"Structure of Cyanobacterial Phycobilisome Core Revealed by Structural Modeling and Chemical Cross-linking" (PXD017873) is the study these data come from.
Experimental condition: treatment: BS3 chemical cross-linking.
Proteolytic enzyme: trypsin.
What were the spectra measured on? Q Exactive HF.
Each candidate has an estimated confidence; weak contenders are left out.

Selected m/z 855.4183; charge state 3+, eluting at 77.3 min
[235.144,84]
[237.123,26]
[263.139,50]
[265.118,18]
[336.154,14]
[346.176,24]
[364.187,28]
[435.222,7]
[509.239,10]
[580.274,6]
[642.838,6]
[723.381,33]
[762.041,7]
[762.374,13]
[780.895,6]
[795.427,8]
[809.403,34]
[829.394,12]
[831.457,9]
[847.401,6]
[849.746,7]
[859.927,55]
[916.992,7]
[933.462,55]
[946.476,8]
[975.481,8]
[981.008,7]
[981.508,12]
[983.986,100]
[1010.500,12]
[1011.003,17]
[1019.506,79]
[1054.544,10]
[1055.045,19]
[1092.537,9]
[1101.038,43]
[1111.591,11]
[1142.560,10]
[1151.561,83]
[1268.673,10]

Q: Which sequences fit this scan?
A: YVTYATFTGDASVLEDRCLNGLR, 0.99

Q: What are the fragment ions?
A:
a2: 235.144
TY-CO internal: 237.123
b2: 263.139
TY internal: 265.118
TYA internal: 336.154
b3-H2O: 346.176
b3: 364.187
VTYA internal: 435.222
b4-H2O: 509.239
b5-H2O: 580.274
y13 2+: 723.381
y14 2+: 780.895
y15 2+: 809.403
y7: 831.457
p-NH3 3+: 849.746
y16 2+: 859.927
y17 2+: 933.462
y18-NH3 2+: 975.481
y18 2+: 983.986
y19-H2O 2+: 1010.500
y19-H2O 2+ iso1: 1011.003
y19 2+: 1019.506
y20 2+: 1101.038
y21-H2O 2+: 1142.560
y21 2+: 1151.561

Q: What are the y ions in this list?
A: y7, y13, y14, y15, y16, y17, y18, y19, y20 and y21.

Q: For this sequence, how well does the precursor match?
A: Calculated m/z: 855.4198; error: -1.8 ppm.